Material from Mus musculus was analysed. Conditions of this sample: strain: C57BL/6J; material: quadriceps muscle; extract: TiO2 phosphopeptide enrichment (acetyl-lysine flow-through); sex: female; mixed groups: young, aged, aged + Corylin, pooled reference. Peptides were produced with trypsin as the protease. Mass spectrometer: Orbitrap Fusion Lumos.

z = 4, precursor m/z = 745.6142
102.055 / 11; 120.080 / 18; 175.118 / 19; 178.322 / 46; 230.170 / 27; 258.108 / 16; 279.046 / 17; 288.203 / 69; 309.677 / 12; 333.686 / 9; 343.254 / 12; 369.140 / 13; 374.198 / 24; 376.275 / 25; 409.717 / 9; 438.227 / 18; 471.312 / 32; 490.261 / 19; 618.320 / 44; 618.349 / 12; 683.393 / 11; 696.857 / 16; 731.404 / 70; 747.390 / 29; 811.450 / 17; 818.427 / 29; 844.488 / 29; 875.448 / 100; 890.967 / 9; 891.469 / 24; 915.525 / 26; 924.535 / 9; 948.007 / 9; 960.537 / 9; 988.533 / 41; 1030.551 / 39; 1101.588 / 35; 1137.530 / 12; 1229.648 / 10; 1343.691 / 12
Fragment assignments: 175.118: y1 +R; 288.203: y2 +I; 490.261: y4 +SD; 618.320: y5 +Q; 731.404: y6 +L; 844.488: y7 +L; 915.525: y8 +A; 1030.551: y9 +D; 1101.588: y10 +A; 1229.648: y11 +Q; 1343.691: y12 +N; 343.254: b1 +(+229.16)-L; 471.312: b2 +Q; 618.349: b3 +M(+15.99); 747.390: b4 +E; 818.427: b5 +A; 875.448: b6 +G; 988.533: b7 +L; 1137.530: b8 +C(+45.99); 683.393: b4-64; 811.450: b6-64; 924.535: b7-64; 960.537: a7; 258.108: int(EQ); 279.046: int(C(+45.99)E); 102.055: imm E; 230.170: intact tag
Assignment: (+229.16)-LQM(+15.99)EAGLC(+45.99)EEQLNQADALLQSDIR
Reliability: 0.99
Elemental formula: C120[13C]4H208N33[15N]O44S3; Mass error: -2.5 ppm; Intensity explained: 77%; Cleavages seen: 19 of 23; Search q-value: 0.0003; Precursor neutral mass: 2978.428 Da; Order not shown by the fragments: E9-L12, S21-D22